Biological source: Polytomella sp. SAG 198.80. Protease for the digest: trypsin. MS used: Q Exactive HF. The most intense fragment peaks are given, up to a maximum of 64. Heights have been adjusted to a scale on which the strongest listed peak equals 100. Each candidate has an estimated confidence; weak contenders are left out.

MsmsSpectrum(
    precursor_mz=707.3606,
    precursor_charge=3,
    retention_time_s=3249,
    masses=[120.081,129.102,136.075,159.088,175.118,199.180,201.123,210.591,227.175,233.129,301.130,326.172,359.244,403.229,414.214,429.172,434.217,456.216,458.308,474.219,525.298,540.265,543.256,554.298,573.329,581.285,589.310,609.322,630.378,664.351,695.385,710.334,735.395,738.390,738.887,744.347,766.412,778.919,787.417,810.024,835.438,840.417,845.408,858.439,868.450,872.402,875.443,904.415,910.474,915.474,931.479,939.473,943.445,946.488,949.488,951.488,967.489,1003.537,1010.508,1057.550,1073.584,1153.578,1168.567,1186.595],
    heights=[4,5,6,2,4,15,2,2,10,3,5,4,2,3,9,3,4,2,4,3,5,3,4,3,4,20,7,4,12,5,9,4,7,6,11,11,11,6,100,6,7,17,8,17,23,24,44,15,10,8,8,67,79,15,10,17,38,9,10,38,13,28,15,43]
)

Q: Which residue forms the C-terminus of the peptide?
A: Arginine, symbol R.

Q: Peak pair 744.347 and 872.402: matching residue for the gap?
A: It works out to 128.055, which fits glutamine (Q) (residue mass 128.059).

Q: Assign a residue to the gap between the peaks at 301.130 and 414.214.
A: Difference 113.084, in line with leucine or isoleucine (L/I) (residue mass 113.084).

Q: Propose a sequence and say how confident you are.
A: YHLPALASNPLAQYFAMGR
Match probability: 99%

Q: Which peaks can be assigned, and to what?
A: F immonium at 120.081; Y immonium at 136.075; y1 at 175.118; b2 at 301.130; b3 at 414.214; y4 at 434.217; y5 at 581.285; b6 at 695.385; y6 at 744.347; b7 at 766.412; b8-18 at 835.438; y16-17^2 at 845.408; y7 at 872.402; y17^2 at 910.474; y8 at 943.445; b9-18 at 949.488; b9 at 967.489; y10 at 1153.578

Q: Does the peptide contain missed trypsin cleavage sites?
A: None.